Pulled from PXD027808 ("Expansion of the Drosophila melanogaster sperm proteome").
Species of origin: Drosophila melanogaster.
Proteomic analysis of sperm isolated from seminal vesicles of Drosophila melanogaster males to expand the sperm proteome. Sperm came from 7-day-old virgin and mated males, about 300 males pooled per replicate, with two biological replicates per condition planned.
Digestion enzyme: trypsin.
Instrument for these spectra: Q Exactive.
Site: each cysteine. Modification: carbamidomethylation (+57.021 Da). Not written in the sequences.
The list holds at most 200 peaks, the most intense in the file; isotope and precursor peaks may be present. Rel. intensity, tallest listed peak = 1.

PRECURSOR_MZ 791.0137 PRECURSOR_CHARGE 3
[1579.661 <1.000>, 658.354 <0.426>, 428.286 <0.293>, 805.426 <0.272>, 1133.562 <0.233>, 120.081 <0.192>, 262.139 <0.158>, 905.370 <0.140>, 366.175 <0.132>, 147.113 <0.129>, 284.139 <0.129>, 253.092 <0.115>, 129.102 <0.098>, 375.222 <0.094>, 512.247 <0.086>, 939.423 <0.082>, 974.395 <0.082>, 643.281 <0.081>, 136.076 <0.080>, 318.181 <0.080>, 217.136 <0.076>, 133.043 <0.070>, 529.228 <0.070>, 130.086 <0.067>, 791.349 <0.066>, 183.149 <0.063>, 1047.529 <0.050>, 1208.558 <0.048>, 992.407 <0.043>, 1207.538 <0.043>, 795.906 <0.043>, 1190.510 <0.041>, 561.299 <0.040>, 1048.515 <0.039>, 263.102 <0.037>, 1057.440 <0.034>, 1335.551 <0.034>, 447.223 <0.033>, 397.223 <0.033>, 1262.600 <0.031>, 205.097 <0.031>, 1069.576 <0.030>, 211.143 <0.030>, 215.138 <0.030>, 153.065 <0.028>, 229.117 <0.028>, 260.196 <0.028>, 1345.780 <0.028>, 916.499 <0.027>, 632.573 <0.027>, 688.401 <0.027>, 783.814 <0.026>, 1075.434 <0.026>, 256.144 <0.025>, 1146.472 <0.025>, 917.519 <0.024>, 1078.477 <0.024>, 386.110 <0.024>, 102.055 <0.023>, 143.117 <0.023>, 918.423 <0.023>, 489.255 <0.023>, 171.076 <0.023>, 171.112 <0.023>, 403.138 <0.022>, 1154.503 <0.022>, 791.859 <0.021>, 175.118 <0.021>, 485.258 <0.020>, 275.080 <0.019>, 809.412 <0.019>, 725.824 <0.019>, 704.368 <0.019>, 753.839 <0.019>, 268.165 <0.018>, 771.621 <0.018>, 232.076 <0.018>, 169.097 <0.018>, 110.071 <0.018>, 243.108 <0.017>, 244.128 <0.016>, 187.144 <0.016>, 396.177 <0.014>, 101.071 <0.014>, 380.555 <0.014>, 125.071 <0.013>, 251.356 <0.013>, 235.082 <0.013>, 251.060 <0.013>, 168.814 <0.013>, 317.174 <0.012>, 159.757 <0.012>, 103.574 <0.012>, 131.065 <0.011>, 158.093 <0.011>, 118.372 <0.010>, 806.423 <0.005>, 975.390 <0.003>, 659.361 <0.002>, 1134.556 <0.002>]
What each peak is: 147.11 [y1] | 262.14 [y2] | 375.22 [y3] | 561.30 [y4] | 658.35 [y5] | 805.43 [y6] | 1047.53 [y8] | 1207.54 [y9] | 253.09 [b2] | 366.18 [b3] | 643.28 [b5] | 905.37 [b7] | 992.41 [b8] | 783.81 [b13^2+] | 129.10 [y1-H2O] | 130.09 [y1-NH3] | 244.13 [y2-H2O] | 1190.51 [y9-NH3] | 235.08 [b2-H2O] | 974.40 [b8-H2O] | 1075.43 [b9-H2O] | 1146.47 [b10-H2O] | 397.22 [internal-PWI] | 403.14 [internal-CNQ] | 512.25 [internal-PWID] | 101.07 [imm(Q)] | 110.07 [imm(H)] | 120.08 [imm(F)] | 133.04 [imm(C(cam))] | 136.08 [imm(Y)] | 659.36 [y5 isotope] | 806.42 [y6 isotope]
Putative peptide: DHLYNFDSTACNQFPWIDK [90%]
Modifications: only the fixed ones; Elemental formula: C107H147N27O33S; Calculated monoisotopic mass: 2370.0375 Da; Explained intensity: 44%; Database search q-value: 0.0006
Further peaks fit a co-eluting peptide: FGLEGCDIM[Oxidation]IPAIK, charge 2, m/z 790.40; its peaks: 205.10 [b2] | 260.20 [y2] | 318.18 [b3] | 428.29 [y4] | 447.22 [b4] | 688.40 [y6] | 1133.56 [y10] | 1262.60 [y11]